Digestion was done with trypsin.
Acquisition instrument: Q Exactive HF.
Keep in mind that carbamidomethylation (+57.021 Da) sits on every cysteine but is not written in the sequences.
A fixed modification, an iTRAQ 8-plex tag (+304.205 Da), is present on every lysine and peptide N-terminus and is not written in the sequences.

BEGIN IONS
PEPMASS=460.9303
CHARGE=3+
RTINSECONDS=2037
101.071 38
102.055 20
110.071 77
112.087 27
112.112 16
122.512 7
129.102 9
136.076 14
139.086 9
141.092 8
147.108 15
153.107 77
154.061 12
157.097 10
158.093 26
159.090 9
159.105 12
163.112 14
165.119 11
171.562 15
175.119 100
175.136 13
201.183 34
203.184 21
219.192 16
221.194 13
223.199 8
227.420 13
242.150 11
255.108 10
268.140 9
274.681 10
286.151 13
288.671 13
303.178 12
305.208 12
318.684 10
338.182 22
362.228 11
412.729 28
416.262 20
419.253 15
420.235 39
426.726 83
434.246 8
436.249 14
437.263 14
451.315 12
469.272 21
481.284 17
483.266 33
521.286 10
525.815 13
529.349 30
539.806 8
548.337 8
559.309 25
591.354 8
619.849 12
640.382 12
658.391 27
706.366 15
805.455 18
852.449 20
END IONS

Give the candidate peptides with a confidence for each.
DRFELLQR (near certain)

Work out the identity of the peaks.
y1+ (175.119); y2+ (303.178); y3+ (416.262); y4+ (529.349); y5+ (658.391); y6+ (805.455); y7++ (481.284); b1+ (420.235); b2++ (288.671); b4+ (852.449); b4++ (426.726); b5++ (483.266); b6++ (539.806); y1-NH3+ (158.093); y2-NH3+ (286.151); y5-H2O+ (640.382); b2-NH3+ (559.309); a2+ (548.337); immonium Q (101.071); immonium E (102.055); immonium R-NH3 (112.087)

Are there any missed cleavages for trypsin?
No cut occurred after R2, so the count is 1.

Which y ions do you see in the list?
y1, y2, y3, y4, y5, y6 and y7.

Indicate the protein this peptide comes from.
Mitogen-activated protein kinase kinase kinase kinase (MAP4K2, A0A452FVA2), residues 14 to 21.